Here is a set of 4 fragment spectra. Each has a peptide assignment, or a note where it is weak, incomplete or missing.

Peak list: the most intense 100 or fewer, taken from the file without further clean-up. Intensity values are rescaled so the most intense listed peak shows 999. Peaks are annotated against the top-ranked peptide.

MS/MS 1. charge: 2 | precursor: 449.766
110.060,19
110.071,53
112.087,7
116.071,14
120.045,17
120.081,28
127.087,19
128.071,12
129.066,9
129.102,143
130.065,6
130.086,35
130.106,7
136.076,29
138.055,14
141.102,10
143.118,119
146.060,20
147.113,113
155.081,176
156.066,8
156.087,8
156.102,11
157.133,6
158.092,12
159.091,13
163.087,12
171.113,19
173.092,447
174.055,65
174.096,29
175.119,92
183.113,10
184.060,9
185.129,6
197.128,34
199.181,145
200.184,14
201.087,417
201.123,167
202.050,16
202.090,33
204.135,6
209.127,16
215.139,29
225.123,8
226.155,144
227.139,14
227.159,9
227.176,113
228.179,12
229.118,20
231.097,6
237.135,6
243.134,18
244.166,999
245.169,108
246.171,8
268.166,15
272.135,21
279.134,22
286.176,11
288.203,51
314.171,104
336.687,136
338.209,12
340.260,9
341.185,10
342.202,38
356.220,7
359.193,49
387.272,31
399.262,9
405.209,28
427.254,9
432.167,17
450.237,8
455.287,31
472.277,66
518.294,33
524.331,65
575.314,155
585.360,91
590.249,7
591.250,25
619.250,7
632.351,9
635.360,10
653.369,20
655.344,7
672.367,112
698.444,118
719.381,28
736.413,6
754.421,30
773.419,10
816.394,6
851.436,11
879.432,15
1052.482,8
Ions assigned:
147.113,y1
244.166,y2
359.193,y3
472.277,y4
585.360,y5
698.444,y6
201.087,b2
314.171,b3
427.254,b4
129.102,y1-H2O
130.086,y1-NH3
226.155,y2-H2O
227.139,y2-NH3
341.185,y3-H2O
173.092,a2
286.176,a3
399.262,a4
199.181,int LL-CO
201.123,int LD-CO
215.139,int EL-CO
225.123,int EL-H2O
227.176,int LL
229.118,int LD
243.134,int EL
338.209,int ELL-H2O
340.260,int LLL
342.202,int LLD
356.220,int ELL
455.287,int LLLD
130.106,y1-H2O iso1
174.096,a2 iso1
200.184,int LL-CO iso1
202.090,b2 iso1
227.159,y2-H2O iso1
228.179,int LL iso1
245.169,y2 iso1
246.171,y2 iso2
Possible sequences:
1. AELLLDPK (prob. 0.95)

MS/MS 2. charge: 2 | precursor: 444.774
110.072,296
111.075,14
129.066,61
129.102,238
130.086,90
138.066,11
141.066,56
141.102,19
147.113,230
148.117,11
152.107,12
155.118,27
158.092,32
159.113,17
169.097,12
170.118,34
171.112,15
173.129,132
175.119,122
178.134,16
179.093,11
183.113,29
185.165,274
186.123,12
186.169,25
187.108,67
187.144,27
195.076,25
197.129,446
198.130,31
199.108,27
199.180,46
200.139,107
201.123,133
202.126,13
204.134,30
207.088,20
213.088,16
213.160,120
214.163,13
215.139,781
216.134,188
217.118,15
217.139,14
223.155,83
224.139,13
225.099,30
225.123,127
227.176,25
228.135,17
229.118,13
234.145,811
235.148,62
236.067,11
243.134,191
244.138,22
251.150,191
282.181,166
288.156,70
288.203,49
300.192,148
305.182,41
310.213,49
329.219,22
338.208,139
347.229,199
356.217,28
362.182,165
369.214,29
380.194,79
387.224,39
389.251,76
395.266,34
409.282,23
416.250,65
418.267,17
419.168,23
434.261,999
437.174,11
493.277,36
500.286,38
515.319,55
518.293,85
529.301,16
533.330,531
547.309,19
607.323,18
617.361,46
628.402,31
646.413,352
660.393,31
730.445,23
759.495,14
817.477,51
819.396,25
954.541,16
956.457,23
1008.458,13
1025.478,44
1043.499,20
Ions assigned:
147.113,y1
234.145,y2
347.229,y3
434.261,y4
533.330,y5
646.413,y6
759.495,y7
243.134,b2
356.217,b3
129.102,y1-H2O
130.086,y1-NH3
216.134,y2-H2O
217.118,y2-NH3
329.219,y3-H2O
416.250,y4-H2O
515.319,y5-H2O
628.402,y6-H2O
225.123,b2-H2O
338.208,b3-H2O
215.139,a2
159.113,int VS-CO
169.097,int VS-H2O
173.129,int SL-CO
183.113,int SL-H2O
185.165,int LV-CO
187.108,int VS
199.180,int LL-CO
201.123,int SL
213.160,int LV
227.176,int LL
282.181,int LVS-H2O
288.156,int SLS
300.192,int LVS
387.224,int VSLS
148.117,y1 iso1
186.169,int LV-CO iso1
202.126,int SL iso1
214.163,int LV iso1
217.139,y2-H2O iso1
235.148,y2 iso1
244.138,b2 iso1
Possible sequences:
1. ELLVSLSK (prob. 0.99)
Source protein: Myb-binding protein 1A-like protein (LOC118275201, A0A9R0DDA7)

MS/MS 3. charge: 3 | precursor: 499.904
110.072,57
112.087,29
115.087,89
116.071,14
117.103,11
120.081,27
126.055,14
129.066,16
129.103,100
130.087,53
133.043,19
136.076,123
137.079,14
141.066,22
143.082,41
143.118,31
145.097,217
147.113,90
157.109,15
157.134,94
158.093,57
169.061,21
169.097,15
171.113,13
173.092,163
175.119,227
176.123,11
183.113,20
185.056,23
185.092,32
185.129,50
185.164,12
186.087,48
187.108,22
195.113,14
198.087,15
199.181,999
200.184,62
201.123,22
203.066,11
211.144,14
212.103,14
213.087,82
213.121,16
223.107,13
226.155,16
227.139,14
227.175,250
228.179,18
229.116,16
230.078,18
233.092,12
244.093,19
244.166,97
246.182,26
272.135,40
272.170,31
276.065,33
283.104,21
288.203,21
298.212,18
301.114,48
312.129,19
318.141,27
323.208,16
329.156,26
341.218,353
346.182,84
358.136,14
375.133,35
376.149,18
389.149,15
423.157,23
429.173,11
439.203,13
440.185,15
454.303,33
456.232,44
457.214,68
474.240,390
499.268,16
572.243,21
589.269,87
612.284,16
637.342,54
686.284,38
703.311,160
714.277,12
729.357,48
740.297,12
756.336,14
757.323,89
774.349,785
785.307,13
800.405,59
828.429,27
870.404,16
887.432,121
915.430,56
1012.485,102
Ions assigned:
175.119,y1
637.342,y5
800.405,y6
915.430,y7
1012.485,y8
143.082,b2
157.109,y1-H2O
158.093,y1-NH3
115.087,a2
112.087,immonium R-NH3
136.076,immonium Y
137.079,immonium Y iso1
176.123,y1 iso1
Possible sequences:
1. AAIDDPDYYGNKR (prob. 0.80)

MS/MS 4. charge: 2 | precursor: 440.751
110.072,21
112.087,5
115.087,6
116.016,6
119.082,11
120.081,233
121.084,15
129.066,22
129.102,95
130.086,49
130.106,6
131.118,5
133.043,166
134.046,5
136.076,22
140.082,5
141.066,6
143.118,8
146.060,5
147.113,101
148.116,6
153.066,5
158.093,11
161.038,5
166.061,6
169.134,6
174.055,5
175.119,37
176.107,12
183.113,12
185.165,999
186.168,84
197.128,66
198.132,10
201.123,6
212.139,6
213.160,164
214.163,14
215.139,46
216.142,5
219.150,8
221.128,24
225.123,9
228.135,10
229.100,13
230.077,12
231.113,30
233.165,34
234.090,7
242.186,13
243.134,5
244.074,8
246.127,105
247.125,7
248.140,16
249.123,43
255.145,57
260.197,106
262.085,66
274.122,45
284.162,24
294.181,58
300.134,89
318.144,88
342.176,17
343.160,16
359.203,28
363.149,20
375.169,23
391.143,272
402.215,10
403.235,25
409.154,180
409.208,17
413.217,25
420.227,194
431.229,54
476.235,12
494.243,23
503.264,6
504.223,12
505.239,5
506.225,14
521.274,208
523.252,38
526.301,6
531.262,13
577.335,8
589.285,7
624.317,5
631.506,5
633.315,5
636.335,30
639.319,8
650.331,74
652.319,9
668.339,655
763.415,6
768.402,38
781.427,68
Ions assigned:
147.113,y1
260.197,y2
420.227,y3
521.274,y4
668.339,y5
781.427,y6
213.160,b2
129.102,y1-H2O
130.086,y1-NH3
242.186,y2-H2O
402.215,y3-H2O
503.264,y4-H2O
650.331,y5-H2O
763.415,y6-H2O
185.165,a2
221.128,int FT-CO
231.113,int FT-H2O
234.090,int TC[+57.0215]-CO
244.074,int TC[+57.0215]-H2O
246.127,int C[+57.0215]I-CO
249.123,int FT
262.085,int TC[+57.0215]
274.122,int C[+57.0215]I
375.169,int TC[+57.0215]I
391.143,int FTC[+57.0215]-H2O
409.154,int FTC[+57.0215]
120.081,immonium F
133.043,immonium C(cam)
121.084,immonium F iso1
130.106,y1-H2O iso1
134.046,immonium C(cam) iso1
148.116,y1 iso1
186.168,a2 iso1
214.163,b2 iso1
Possible sequences:
1. VIFTC[+57.0215]IK (prob. 0.98)

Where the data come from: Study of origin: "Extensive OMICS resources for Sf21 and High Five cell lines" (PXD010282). Species listed for the study: Spodoptera frugiperda and Trichoplusia ni. The protease here was trypsin. The peak lists were processed by MaxQuant, which moves fragments of known charge to their 1+ m/z.